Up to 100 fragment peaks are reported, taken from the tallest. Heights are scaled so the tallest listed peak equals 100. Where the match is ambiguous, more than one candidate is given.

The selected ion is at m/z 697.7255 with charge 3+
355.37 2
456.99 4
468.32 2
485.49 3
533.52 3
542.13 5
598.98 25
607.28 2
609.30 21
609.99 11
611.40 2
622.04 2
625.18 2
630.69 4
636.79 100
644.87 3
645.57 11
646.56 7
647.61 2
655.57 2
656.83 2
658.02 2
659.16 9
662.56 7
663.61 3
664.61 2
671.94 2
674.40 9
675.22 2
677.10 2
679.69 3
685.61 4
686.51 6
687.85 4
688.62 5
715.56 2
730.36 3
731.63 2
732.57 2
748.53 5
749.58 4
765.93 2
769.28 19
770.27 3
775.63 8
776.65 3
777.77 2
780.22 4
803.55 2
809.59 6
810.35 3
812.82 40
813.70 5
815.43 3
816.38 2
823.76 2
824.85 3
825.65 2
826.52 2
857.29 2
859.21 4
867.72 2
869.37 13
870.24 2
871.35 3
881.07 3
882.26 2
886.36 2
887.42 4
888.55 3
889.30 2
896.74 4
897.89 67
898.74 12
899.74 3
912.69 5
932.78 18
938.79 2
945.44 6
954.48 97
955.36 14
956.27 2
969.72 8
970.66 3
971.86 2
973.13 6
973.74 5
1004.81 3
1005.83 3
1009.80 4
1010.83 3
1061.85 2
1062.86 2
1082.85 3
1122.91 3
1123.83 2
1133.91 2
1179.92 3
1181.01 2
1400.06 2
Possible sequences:
* AILGLSHGFLLGHLESIGEK: confident
Modifications: none
Calculated monoisotopic mass: 2090.1524 Da
Precursor mass error: +1.1 ppm
Matched intensity: 59%
Backbone bonds with an ion: 13 of 19
Observed mass: 2090.155 Da
Residues the ladder does not order: A1-I2, H7-F9, I17-K20
Annotated peaks:
mz,ion
636.79,y18+++
645.57,y6-NH3+
659.16,b13++
662.56,y6+
663.61,y6+ M+1
674.40,y19+++ or b7-H2O+
731.63,b8-H2O+
769.28,y14++
775.63,y7+
776.65,y7+ M+1
780.22,b15++
812.82,y15++
823.76,b16++
869.37,y16++
896.74,b9+
897.89,y17++
912.69,y8+
954.48,y18++
969.72,y9+
970.66,y9+ M+1
1009.80,b10+
1082.85,y10+
1122.91,b11+
1123.83,b11+ M+1
1179.92,b12+
1181.01,b12+ M+1

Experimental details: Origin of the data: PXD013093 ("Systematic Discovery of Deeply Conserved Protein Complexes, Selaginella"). Species: Selaginella moellendorffii. Sample conditions: run type: fraction series; material: green tissue; extract: native protein extract, size exclusion chromatography; fraction: SEC fraction 23. enzyme=trypsin. Instrument = Orbitrap Fusion Lumos. MS2 resolution: low (0.5 m/z tolerance).